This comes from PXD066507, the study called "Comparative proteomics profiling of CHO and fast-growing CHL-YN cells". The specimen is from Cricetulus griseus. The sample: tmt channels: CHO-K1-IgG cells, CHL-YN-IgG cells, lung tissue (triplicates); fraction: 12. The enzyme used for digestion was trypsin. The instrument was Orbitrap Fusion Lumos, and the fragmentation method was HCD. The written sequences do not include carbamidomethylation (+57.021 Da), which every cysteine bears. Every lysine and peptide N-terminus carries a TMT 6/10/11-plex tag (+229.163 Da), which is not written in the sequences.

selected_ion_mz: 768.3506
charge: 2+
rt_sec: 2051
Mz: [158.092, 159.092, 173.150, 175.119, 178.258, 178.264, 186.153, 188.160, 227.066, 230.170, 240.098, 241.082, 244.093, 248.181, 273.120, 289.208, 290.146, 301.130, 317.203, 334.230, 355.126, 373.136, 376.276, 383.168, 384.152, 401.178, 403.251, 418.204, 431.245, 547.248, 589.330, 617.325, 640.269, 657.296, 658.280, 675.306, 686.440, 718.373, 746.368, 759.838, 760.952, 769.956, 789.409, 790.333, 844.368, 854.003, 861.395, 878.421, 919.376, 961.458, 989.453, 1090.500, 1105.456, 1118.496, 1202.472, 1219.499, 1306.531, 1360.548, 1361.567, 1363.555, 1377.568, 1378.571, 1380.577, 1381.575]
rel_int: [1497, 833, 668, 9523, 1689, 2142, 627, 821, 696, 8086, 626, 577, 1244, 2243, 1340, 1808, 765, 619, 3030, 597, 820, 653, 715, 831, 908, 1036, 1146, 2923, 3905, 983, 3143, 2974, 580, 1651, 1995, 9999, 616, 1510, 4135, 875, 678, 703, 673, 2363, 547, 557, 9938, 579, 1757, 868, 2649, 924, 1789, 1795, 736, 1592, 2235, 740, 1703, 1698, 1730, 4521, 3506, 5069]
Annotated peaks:
175.12: y1 +R
290.15: y2 +D
418.20: y3 +Q
547.25: y4 +E
675.31: y5 +Q
790.33: y6 +D
919.38: y7 +E
1105.46: y8 +W
1219.50: y9 +N
317.20: b1 +S
431.25: b2 +N
617.33: b3 +W
746.37: b4 +E
861.40: b5 +D
989.45: b6 +Q
1118.50: b7 +E
158.09: y1-NH3
273.12: y2-NH3
401.18: y3-NH3
657.30: y5-H2O
658.28: y5-NH3
1202.47: y9-NH3
844.37: b5-NH3
289.21: a1
403.25: a2
589.33: a3
718.37: a4
961.46: a6
1090.50: a7
759.84: p-NH3^2+
244.09: int DQ
301.13: int NW
355.13: int EDQ-H2O
373.14: int EDQ
159.09: W immonium
230.17: tag ion
Ranking: {"SNWEDQEQDR": 0.99}
Modified residues: only the fixed ones
Theoretical neutral mass: 1534.6851 Da
Bond coverage: 9 of 9
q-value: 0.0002
Residues the ladder does not order: none